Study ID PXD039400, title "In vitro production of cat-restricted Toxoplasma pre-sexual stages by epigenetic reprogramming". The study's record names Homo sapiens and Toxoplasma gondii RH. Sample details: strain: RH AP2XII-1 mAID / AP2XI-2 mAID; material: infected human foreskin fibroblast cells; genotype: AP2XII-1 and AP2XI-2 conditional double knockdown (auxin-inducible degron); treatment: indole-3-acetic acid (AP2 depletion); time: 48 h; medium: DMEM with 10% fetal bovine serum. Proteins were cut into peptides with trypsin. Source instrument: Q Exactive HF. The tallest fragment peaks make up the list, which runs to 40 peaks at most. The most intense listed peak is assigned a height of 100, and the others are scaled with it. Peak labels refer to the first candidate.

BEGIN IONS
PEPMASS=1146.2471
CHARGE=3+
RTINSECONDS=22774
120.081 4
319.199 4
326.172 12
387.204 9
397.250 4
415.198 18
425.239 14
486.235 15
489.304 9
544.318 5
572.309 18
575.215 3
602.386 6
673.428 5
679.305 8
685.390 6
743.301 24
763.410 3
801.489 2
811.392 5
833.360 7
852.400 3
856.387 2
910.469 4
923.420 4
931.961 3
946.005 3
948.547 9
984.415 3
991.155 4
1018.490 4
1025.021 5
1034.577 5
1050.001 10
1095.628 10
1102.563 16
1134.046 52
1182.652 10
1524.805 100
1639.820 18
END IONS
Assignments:
319.199 y3+
489.304 y5+
602.386 y6+
673.428 y7+
801.489 y8+
948.547 y9+
1095.628 y10+
1182.652 y11+
1524.805 y15+
1639.820 y16+
1050.001 y21++
1134.046 y23++
415.198 b4+
486.235 b5+
811.392 b8+
910.469 b9+
387.204 a4+
326.172 internal PID
425.239 internal PIDV
572.309 internal PIDVF
685.390 internal PIDVFI
120.081 F immonium
Possible peptides:
1. [Gln->pyro-Glu]-QGVFAPIDVFIPAGPTGM[Oxidation]DPGSTSFFQALGIATK: strong
Mods: cyclisation to pyroglutamate on the N-terminus and oxidation on M18 | Molecular formula: C159H238N36O47S | Monoisotopic mass: 3435.7061 Da | Bond coverage: 16 of 33 | Source protein: 60S acidic ribosomal protein P0 (BN1205_071330, A0A0F7VC17) | Location: 114-147 | Observed mass: 3435.719 Da | Order not shown by the fragments: Q1-F4, P6-D8, F10-I11, P12-A13, G14-M18, P20-T23, G30-I31, A32-K34